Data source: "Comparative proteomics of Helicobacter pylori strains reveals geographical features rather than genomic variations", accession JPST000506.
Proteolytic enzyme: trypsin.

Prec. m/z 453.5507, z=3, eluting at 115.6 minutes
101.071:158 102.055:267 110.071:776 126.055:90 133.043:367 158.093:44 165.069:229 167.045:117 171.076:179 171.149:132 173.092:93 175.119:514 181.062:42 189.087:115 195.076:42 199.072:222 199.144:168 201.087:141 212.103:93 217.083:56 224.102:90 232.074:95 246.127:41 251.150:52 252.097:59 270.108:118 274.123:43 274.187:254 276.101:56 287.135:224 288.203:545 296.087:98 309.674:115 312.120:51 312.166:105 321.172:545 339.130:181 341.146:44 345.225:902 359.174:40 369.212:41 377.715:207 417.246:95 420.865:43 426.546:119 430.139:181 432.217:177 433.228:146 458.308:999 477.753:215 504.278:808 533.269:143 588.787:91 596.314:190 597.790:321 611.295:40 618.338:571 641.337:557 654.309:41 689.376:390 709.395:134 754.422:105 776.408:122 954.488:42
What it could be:
- M(ox)QEAEIHSEIR (confidence 99%)
Modified residues: oxidation on M1 | Molecular formula: C55H91N17O21S | Explained intensity: 45% | Cleavages seen: 8 of 10 | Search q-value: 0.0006 | Observed mass: 1357.630 Da
Identified fragments: 504.278 -> y4; 110.071 -> Imm-H; 641.337 -> y5; 321.172 -> y5²⁺; 288.203 -> y2; 175.119 -> y1; 597.790 -> y10-NH3²⁺; 102.055 -> Imm-E; 477.753 -> y8²⁺; 377.715 -> y6²⁺; 432.217 -> precursor-CH4SO³⁺; 101.071 -> Imm-Q; 433.228 -> y7-H2O²⁺; 533.269 -> y9-H2O²⁺; 312.166 -> y5-H2O²⁺; 754.422 -> y6; 417.246 -> y3; 212.103 -> b2-CH4SO; 276.101 -> b2; 158.093 -> y1-NH3; 341.146 -> b3-CH4SO; 654.309 -> b6-CH4SO